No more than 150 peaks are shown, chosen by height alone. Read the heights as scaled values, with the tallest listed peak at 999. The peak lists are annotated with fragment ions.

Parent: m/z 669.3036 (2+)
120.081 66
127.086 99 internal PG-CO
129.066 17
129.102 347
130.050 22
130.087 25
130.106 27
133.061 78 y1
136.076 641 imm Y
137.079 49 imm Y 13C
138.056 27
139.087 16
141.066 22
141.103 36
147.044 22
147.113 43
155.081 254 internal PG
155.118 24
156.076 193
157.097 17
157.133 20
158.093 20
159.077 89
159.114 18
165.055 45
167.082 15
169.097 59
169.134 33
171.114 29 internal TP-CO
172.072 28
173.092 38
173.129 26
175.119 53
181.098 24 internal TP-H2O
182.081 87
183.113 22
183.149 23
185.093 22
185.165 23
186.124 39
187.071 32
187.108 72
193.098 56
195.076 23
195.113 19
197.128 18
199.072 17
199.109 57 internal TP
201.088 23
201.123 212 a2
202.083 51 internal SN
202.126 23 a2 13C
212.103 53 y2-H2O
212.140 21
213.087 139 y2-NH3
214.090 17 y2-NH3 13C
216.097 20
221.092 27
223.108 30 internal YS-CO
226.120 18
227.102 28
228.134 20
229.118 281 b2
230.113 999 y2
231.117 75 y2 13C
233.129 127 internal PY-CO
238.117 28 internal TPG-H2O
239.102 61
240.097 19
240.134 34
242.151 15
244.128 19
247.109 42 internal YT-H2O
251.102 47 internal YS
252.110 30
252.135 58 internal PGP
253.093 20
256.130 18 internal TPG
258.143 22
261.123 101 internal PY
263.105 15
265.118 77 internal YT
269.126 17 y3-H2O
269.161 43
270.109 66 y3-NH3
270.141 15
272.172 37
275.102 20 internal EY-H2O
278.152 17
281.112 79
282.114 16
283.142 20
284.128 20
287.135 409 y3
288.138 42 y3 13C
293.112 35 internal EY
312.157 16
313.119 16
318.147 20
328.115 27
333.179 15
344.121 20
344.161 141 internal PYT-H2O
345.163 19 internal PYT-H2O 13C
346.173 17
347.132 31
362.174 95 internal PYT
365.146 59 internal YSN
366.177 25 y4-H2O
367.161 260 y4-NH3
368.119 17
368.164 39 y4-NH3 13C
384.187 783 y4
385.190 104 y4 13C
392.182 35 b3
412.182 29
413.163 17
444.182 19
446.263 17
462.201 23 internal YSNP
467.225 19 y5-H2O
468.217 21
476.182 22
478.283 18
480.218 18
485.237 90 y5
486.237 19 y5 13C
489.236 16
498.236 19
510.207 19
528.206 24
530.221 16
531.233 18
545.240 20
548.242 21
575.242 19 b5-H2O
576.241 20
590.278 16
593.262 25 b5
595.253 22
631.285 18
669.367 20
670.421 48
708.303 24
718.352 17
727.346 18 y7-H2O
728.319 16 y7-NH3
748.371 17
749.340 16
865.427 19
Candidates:
1. VEYSNPYTPGPN (confident)
Modifications: none | Calculated mass: 1336.5935 Da | Bond coverage: 8 of 11 | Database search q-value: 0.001

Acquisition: Recorded for this sample: material: conidial surface peptides (trypsin shaving); medium: potato dextrose agar. Digestion enzyme: trypsin. Source instrument: Q Exactive HF.